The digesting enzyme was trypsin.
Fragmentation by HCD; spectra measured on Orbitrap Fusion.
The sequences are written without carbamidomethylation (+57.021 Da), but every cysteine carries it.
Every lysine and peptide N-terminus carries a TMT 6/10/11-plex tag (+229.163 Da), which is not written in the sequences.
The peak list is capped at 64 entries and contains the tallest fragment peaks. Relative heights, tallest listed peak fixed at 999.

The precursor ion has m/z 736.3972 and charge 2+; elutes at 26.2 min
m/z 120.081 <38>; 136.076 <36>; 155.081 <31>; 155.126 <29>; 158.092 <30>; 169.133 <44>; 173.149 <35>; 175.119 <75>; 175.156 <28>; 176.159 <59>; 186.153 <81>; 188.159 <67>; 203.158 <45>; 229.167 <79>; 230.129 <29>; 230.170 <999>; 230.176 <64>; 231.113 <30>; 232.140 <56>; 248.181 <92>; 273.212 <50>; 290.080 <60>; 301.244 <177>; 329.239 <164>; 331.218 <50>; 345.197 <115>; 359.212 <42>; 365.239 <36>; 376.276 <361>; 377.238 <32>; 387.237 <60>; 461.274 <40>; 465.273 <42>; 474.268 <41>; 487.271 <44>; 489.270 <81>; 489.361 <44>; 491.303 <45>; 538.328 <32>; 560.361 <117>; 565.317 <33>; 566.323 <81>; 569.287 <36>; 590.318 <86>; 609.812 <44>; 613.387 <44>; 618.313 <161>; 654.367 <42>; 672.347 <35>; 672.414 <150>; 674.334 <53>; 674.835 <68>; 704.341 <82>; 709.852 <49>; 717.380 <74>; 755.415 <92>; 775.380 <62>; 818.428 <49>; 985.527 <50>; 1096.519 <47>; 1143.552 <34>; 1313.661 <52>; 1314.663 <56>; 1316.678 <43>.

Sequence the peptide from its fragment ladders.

Given a precursor m/z of 736.3972 and a charge of 2+, the neutral mass equals 1470.780 Da.

y-ion ladder, read starting at the C-terminus, from H2O plus a proton (19.018):
y1 376.276: +357.258 = K(+229.16)
y2 491.303: +115.027 = D
y3 654.367: +163.064 = Y
y4 755.415: +101.048 = T
y(n) 1143.552: +388.137 = residues not identified by this step
MH+ exceeds the last y ion by 328.24, corresponding to V with the terminal +229.16

The b ions, taken from the N-terminus, build up from a proton (1.007):
b1 329.239: +328.232 = V with the terminal +229.16
b2 489.270: +160.031 = C(+57.02)
b3 618.313: +129.043 = E
b4 717.380: +99.067 = V
b5 818.428: +101.048 = T
b7 1096.519: +278.091 = a gap that could be D + Y, or F + M, or M + M(+15.99)
Between the last b ion and the whole peptide (MH+ - H2O): 357.26 = K(+229.16)

VCEVTYDK, calculated mass 1470.779 Da, is the peptide that was matched.

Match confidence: 0.99
Peak identities: imm. Y = 136.076, intact tag = 230.170, a1 = 301.244, b1 = 329.239, y1 = 376.276, a2 = 461.274, b2 = 489.270, y2 = 491.303, a3 = 590.318, b3 = 618.313, y3 = 654.367, b4 = 717.380, y4 = 755.415, b5 = 818.428, b7 = 1096.519, y7 = 1143.552